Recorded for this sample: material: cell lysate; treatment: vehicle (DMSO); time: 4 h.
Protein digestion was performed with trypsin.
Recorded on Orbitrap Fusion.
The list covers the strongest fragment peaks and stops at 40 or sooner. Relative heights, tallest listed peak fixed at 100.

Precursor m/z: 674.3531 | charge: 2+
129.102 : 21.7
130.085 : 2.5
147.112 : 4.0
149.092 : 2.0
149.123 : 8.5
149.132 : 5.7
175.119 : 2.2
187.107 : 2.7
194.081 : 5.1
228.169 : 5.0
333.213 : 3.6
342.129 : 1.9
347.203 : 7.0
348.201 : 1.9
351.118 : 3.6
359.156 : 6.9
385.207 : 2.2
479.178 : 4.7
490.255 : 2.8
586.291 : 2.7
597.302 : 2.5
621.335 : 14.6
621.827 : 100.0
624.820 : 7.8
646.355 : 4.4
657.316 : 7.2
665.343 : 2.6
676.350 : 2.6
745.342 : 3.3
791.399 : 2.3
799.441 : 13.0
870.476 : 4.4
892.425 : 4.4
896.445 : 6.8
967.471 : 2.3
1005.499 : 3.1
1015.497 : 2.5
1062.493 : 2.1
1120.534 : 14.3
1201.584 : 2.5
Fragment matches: y1-H2O = 129.102; y9 = 1120.534; y10 2+ = 624.820; b2 = 228.169; y7 = 892.425; y1 = 147.112; y2 = 333.213; y8 = 1005.499; y5 = 676.350; parent-H2O 2+ = 665.343; b10 = 1201.584; b9 = 1015.497; y1-NH3 = 130.085
First choice: VKDLTDDEVK[Carboxymethyl]K [fair]
Neutral mass: 1346.692 Da